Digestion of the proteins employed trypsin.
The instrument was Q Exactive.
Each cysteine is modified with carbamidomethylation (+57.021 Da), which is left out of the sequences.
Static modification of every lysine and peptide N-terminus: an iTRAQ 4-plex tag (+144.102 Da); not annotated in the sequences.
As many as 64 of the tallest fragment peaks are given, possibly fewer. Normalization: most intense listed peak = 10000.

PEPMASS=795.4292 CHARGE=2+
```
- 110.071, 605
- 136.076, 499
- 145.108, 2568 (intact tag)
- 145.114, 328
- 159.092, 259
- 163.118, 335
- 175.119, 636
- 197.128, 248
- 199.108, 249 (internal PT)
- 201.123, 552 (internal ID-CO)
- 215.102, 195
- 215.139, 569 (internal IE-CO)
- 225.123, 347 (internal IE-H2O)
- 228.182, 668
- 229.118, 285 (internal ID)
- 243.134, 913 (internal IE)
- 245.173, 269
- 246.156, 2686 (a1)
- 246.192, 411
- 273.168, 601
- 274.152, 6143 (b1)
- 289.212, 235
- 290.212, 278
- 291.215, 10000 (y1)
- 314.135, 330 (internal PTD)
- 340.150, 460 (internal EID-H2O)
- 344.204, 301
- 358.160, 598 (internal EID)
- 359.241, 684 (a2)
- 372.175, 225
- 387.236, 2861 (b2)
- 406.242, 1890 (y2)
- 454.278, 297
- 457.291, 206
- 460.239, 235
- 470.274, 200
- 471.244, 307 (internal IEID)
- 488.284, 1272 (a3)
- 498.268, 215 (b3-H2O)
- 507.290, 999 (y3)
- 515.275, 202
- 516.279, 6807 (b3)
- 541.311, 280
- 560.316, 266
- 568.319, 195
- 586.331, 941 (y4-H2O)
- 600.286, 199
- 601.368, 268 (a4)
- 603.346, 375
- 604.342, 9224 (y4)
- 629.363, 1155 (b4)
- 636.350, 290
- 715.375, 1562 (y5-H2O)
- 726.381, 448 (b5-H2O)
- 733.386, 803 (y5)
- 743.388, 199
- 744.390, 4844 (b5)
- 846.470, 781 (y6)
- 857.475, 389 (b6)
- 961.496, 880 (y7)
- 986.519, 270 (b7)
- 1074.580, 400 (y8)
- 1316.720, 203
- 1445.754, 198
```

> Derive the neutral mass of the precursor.
1588.844 Da, the result of (m/z minus 1.00728) times 2.

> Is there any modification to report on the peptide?
No modifications to list.

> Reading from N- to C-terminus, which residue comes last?
K (lysine).

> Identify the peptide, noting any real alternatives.
EIEIDIEPTDK
Confidence: high
Also possible: nothing close

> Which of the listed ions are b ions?
b1, b2, b3, b4, b5, b6 and b7.